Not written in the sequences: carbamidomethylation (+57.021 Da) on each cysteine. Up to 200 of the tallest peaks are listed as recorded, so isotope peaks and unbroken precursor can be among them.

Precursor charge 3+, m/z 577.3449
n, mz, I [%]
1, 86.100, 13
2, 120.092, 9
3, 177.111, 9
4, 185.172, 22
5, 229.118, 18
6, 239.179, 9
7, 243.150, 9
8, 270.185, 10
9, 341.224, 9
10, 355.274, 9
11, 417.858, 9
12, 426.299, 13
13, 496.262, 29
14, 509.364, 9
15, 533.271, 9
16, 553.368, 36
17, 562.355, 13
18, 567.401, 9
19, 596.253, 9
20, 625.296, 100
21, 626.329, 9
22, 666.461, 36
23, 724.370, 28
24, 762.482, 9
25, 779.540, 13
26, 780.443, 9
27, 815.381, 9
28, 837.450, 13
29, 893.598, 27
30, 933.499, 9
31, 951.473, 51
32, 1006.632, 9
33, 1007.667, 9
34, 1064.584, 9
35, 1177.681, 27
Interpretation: VLGLGLLINLVEYSAR (probable, 90%)
Mods: none; Theoretical neutral mass: 1729.0138 Da; Intensity explained: 65%; Cleavages seen: 8 of 15; Taxon: Homo sapiens; Order not fixed by the main ion series: V1-G3, L4-L6, Y13-R16
Peak annotations:
m/z 229.12: int. VE
m/z 270.19: b3
m/z 496.26: y4
m/z 553.37: b6
m/z 625.30: y5
m/z 666.46: b7
m/z 724.37: y6
m/z 779.54: b8
m/z 837.45: y7
m/z 893.60: b9
m/z 933.50: y8-H2O
m/z 951.47: y8
m/z 1064.58: y9
m/z 1177.68: y10

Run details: The sample is from Homo sapiens. Recorded for this sample: material: induced pluripotent stem cells; strain: 32R1-P32. The proteins underwent trypsin digestion. Measurements were performed with TripleTOF 5600 as the instrument.